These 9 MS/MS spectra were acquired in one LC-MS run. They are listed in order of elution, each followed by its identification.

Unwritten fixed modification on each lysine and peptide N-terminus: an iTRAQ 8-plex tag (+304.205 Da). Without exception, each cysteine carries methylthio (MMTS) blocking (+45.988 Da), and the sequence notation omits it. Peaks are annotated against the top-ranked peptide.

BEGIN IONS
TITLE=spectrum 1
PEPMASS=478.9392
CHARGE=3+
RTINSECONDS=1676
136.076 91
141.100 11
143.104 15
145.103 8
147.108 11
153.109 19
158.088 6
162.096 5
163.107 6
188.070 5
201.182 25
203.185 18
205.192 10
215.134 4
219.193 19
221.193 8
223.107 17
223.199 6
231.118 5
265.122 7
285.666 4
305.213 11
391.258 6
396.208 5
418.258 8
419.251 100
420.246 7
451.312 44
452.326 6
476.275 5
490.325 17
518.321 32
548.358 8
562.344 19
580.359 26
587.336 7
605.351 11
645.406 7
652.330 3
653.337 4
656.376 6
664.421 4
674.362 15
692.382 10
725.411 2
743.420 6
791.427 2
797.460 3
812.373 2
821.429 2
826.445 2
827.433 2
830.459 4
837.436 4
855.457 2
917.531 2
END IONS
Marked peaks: y1+ +K 451.31 | y2+ +E 580.36 | y3+ +Y 743.42 | y4+ +S 830.46 | b1+ +N 419.25 | b2+ +V 518.32 | b3+ +S 605.35 | b4+ +S 692.38 | b5+ +Y 855.46 | y2-H2O+ 562.34 | y3-H2O+ 725.41 | b3-H2O+ 587.34 | b4-H2O+ 674.36 | b5-H2O+ 837.44 | a1+ 391.26 | a2+ 490.33 | imm(Y) 136.08 | cleaved tag 305.21
Best hit: NVSSYEK (prob. 0.99)
Error: -1.3 ppm; Matched intensity: 59%

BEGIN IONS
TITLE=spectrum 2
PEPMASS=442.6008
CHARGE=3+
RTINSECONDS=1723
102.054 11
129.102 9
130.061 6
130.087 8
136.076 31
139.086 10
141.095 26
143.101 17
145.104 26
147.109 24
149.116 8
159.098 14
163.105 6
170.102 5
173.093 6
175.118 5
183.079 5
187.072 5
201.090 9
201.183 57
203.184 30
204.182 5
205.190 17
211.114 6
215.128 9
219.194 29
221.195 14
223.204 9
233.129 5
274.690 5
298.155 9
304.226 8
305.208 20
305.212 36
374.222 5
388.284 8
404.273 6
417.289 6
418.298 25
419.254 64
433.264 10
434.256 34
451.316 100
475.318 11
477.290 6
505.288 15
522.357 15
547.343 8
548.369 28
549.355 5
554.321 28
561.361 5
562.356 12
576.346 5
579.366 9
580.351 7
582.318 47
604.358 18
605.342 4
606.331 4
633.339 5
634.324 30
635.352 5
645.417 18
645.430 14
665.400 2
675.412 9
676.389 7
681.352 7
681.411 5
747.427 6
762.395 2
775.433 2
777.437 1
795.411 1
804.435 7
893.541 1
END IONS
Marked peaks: y1+ +K 451.32 | y2+ +A 522.36 | y3+ +G 579.37 | b1+ +E 434.26 | b2+ +A 505.29 | b3+ +E 634.32 | b4+ +L 747.43 | b5+ +G 804.44 | y3-H2O+ 561.36 | y3-NH3+ 562.36 | a2+ 477.29 | a3+ 606.33 | imm(E) 102.05 | cleaved tag 305.21
Best hit: EAELGAK (prob. 0.95)
Error: -0.5 ppm; Matched intensity: 26%

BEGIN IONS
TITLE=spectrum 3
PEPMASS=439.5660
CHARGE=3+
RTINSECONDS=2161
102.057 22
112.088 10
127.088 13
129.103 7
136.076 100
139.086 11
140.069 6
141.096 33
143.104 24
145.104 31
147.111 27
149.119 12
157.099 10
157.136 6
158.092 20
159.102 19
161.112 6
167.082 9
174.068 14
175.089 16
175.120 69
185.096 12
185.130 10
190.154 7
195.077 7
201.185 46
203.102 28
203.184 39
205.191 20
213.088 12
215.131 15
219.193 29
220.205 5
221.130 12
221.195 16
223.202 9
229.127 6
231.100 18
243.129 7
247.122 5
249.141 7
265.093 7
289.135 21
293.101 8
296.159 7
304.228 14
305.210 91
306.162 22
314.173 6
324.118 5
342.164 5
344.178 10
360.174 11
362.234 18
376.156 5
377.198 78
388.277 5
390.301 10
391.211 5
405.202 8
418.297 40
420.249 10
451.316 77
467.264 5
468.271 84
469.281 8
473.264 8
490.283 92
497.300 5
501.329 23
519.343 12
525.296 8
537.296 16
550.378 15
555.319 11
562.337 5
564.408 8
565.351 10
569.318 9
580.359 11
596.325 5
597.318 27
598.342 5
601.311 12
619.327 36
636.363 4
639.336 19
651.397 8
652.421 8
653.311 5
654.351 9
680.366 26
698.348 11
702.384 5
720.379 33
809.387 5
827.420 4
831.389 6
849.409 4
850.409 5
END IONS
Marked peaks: y1+ +R 175.12 | y2+ +M 306.16 | y3+ +A 377.20 | y4+ +L 490.28 | y5+ +E 619.33 | y6+ +T 720.38 | y7+ +E 849.41 | b1+ +Y 468.27 | b2+ +E 597.32 | b4+ +TE 827.42 | y1-NH3+ 158.09 | y2-NH3+ 289.14 | y3-NH3+ 360.17 | y4-NH3+ 473.26 | y5-H2O+ 601.31 | y7-H2O+ 831.39 | b3-H2O+ 680.37 | b4-H2O+ 809.39 | a2+ 569.32 | int. ELA-H2O 296.16 | int. ELA 314.17 | imm(E) 102.06 | imm(R-NH3) 112.09 | imm(Y) 136.08
Best hit: YETELAMR (prob. 0.99)
Error: +1.0 ppm; Matched intensity: 39%

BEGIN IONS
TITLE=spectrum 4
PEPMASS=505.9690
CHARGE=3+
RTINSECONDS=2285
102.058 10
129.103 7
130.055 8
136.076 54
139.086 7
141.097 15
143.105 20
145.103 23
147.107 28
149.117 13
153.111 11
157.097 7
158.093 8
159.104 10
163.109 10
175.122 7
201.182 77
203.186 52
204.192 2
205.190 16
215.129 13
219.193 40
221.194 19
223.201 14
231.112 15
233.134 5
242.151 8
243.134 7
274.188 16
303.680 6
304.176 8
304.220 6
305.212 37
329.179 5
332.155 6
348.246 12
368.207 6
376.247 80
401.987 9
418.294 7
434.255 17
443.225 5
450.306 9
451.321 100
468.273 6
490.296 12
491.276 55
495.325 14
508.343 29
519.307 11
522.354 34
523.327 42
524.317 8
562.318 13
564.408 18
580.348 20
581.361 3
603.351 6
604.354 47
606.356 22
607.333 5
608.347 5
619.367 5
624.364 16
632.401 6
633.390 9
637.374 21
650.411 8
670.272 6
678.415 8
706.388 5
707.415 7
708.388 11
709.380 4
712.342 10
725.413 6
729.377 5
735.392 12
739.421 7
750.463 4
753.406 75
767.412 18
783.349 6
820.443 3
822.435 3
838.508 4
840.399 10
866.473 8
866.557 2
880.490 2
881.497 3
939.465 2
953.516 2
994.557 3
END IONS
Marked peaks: y1+ +K 451.32 | y2+ +A 522.35 | y3+ +Q 650.41 | b1+ +A 376.25 | b2+ +F 523.33 | b3+ +T 624.36 | b4+ +E 753.41 | b6+ +LQ 994.56 | y3-H2O+ 632.40 | y3-NH3+ 633.39 | y7-NH3++ 562.32 | b3-H2O+ 606.36 | b4-H2O+ 735.39 | a2+ 495.33 | a4+ 725.41 | cleaved tag 305.21
Best hit: AFTELQAK (prob. 0.99)
Error: -4.4 ppm; Matched intensity: 32%

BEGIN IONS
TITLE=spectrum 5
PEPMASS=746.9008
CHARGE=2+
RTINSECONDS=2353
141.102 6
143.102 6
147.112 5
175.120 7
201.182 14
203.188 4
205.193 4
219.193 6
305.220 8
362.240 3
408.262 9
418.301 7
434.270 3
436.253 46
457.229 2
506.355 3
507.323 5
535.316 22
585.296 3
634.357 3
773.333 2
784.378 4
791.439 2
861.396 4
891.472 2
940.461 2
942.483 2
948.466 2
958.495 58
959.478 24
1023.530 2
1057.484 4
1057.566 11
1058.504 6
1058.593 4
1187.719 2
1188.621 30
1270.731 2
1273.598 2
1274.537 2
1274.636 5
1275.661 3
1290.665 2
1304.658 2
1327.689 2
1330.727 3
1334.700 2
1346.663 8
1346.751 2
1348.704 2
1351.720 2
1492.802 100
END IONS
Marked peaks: y1+ +R 175.12 | y10+ 958.50 | y11+ +V 1057.57 | b1+ +M 436.25 | b2+ +V 535.32 | b6+ 891.47 | y6-NH3+ 585.30 | y10-H2O+ 940.46 | a1+ 408.26 | a2+ 507.32 | precursor+ 1492.80
Best hit: MVPAGMGAGLER (prob. 0.90)
Error: +1.7 ppm; Matched intensity: 57%

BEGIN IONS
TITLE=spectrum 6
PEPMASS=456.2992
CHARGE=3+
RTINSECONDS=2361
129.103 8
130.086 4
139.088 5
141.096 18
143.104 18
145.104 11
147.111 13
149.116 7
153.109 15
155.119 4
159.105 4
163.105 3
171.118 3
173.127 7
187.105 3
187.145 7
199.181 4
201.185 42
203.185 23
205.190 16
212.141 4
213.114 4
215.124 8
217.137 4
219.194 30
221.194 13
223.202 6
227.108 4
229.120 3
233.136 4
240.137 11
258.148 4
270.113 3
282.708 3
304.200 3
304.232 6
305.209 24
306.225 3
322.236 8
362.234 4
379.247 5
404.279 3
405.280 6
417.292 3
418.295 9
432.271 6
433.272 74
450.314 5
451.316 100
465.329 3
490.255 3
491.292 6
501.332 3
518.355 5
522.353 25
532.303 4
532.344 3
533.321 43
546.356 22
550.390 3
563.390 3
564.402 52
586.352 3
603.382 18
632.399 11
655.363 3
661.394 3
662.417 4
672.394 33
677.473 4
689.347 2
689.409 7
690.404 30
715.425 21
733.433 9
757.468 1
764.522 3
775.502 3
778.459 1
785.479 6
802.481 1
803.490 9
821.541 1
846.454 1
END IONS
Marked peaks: y1+ +K 451.32 | y2+ +L 564.40 | y2++ 282.71 | y3+ +I 677.47 | y4+ +S 764.52 | y5+ +G 821.54 | b1+ +Q 433.27 | b2+ +L 546.36 | b3+ +G 603.38 | b4+ +S 690.40 | b5+ +I 803.49 | b3-NH3+ 586.35 | b4-H2O+ 672.39 | b5-H2O+ 785.48 | a1+ 405.28 | a2+ 518.36 | a4+ 662.42 | a5+ 775.50
Best hit: QLGSILK (prob. 0.99)
Error: -3.5 ppm; Matched intensity: 41%

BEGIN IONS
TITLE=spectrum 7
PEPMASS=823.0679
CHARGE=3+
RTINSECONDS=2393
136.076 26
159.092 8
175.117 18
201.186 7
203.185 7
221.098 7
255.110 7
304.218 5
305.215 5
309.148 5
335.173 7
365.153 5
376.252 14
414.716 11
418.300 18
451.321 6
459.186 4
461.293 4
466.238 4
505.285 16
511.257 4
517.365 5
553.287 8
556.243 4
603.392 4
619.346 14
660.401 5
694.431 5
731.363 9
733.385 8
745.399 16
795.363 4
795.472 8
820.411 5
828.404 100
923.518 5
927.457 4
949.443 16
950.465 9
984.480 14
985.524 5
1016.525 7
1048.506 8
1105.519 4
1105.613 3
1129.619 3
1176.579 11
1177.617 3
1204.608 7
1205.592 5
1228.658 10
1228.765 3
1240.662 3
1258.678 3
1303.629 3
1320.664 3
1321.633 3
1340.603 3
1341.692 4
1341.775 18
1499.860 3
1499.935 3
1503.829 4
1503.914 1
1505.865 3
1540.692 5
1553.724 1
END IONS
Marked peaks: y1+ +R 175.12 | y7+ 828.40 | y8+ +V 927.46 | y9+ +G 984.48 | b1+ +A 376.25 | b2+ +E 505.29 | b3+ +N 619.35 | b4+ +N 733.39 | b5+ +S 820.41 | b6+ +E 949.44 | b7+ +V 1048.51 | b8+ +G 1105.52 | b9+ +A 1176.58 | b13+ 1540.69 | y3-NH3+ 459.19 | b11-NH3+ 1303.63 | imm(Y) 136.08 | imm(W) 159.09
Best hit: AENNSEVGASGYGVPGPTWDR (prob. 0.99)
Error: +4.1 ppm; Matched intensity: 50%

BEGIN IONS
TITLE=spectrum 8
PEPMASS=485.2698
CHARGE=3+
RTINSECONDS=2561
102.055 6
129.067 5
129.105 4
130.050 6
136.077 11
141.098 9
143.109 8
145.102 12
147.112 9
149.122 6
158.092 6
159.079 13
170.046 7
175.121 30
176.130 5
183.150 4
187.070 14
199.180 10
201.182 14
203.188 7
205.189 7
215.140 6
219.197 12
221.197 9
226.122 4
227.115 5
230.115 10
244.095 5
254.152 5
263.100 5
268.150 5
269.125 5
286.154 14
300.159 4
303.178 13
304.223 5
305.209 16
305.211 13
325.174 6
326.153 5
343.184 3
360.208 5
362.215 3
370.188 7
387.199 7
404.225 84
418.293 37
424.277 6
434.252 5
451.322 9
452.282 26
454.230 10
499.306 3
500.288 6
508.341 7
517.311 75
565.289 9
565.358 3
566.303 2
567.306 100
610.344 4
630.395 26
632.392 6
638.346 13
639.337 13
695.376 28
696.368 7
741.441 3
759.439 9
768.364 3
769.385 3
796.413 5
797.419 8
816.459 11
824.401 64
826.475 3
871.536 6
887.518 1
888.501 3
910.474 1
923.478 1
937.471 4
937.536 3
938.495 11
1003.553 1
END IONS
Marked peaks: y1+ +R 175.12 | y2+ +Q 303.18 | y3+ +T 404.23 | y4+ +I 517.31 | y5+ +L 630.40 | y6+ +E 759.44 | y7+ +G 816.46 | b1+ +F 452.28 | b2+ +D 567.31 | b3+ +A 638.35 | b4+ +G 695.38 | b5+ +E 824.40 | y1-NH3+ 158.09 | y2-NH3+ 286.15 | y3-NH3+ 387.20 | y4-NH3+ 500.29 | a5+ 796.41 | int. AG 129.07 | int. DA-CO 159.08 | int. DA 187.07 | int. IT 215.14 | int. TQ 230.12 | int. DAG 244.10 | imm(E) 102.06 | cleaved tag 305.21
Best hit: FDAGELITQR (prob. 0.99)
Error: -0.3 ppm; Matched intensity: 60%

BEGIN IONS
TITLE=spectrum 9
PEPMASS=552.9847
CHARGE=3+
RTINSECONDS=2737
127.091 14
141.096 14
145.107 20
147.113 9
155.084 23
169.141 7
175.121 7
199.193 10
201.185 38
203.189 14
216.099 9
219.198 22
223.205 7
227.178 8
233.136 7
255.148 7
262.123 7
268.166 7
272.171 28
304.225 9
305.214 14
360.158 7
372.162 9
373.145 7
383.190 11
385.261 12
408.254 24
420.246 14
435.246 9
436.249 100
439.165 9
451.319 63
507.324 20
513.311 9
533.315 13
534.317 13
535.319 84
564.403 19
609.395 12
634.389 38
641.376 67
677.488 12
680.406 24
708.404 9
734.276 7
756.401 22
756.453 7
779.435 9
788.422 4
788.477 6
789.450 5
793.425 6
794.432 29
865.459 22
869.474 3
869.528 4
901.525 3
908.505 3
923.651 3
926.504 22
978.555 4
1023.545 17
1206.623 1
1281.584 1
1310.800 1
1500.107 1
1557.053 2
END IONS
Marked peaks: y1+ +R 175.12 | y2+ +P 272.17 | y3+ +I 385.26 | y4+ +Q 513.31 | y6+ +GA 641.38 | y7+ +D 756.40 | y8+ +L 869.47 | y8++ 435.25 | y9+ +G 926.50 | y10+ +P 1023.55 | b1+ +M 436.25 | b2+ +V 535.32 | b3+ +V 634.39 | b5+ +PG 788.48 | y2-NH3+ 255.15 | y9-H2O+ 908.51 | a1+ 408.25 | a2+ 507.32 | int. PGL 268.17 | int. PGLD 383.19 | cleaved tag 305.21
Best hit: MVVPGLDGAQIPR (prob. 0.99)
Error: -0.8 ppm; Matched intensity: 49%

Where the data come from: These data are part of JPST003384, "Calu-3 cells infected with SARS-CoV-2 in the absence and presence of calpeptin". Sample species: Homo sapiens. Cell lysate proteins digested and fractionated (apparently cation exchange, CEX fractions); 85 min LC gradient on a TripleTOF 5600. Recorded for this sample: strain: Calu-3; material: cells. The digesting enzyme was trypsin. For these measurements the instrument was TripleTOF 5600.